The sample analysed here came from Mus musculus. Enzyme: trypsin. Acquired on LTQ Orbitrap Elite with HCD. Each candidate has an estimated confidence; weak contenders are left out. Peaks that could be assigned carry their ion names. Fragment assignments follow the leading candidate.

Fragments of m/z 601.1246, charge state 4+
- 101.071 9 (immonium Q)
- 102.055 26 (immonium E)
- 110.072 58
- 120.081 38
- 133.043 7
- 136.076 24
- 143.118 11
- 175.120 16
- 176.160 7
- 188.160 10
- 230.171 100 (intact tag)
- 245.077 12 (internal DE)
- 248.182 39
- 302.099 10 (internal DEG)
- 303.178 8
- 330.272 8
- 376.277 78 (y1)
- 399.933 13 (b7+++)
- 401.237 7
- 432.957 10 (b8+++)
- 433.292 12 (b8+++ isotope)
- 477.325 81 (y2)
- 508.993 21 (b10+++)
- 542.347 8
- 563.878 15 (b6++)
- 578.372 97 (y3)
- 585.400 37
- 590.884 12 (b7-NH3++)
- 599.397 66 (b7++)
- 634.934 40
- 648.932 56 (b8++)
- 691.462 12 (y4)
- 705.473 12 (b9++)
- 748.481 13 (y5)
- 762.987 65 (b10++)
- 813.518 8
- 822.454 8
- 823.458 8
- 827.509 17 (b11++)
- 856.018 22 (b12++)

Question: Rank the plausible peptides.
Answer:
1. (tmt)-K(tmt)RQVVGAVIDEGLTTK(tmt) (very strong, 99%)

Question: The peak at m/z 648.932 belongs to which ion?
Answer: What appears at m/z 648.932 is b8++, namely the first 8 residues (KRQVVGAV), charge 2+.

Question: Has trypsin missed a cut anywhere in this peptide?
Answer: Cleavage was missed after K1 and R2, for a total of 2.